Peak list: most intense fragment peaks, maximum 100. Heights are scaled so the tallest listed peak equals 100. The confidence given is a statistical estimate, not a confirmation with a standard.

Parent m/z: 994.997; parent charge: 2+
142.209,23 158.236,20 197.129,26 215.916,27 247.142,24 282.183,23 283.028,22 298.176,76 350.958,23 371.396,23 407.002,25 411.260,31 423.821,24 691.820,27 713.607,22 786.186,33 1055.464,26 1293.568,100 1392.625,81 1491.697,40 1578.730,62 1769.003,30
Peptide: TPVISVVGNDAC(cam)WSQISR - fairly confident, 90%
Modifications: carbamidomethylation on C12
Chemical formula: C85H137N25O28S
Bond coverage: 5 of 17
Observed mass: 1987.979 Da
Identified fragments:
1293.57	y11
1392.63	y12
298.18	b3
1578.73	y14
1491.70	y13
411.26	b4
197.13	int. PV

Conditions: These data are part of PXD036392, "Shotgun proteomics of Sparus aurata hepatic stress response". Sampled organism(s): Sparus aurata. Recorded for this sample: material: liver; trial: net handling; time: 45 days. The protease here was trypsin. MS/MS acquired on Q Exactive.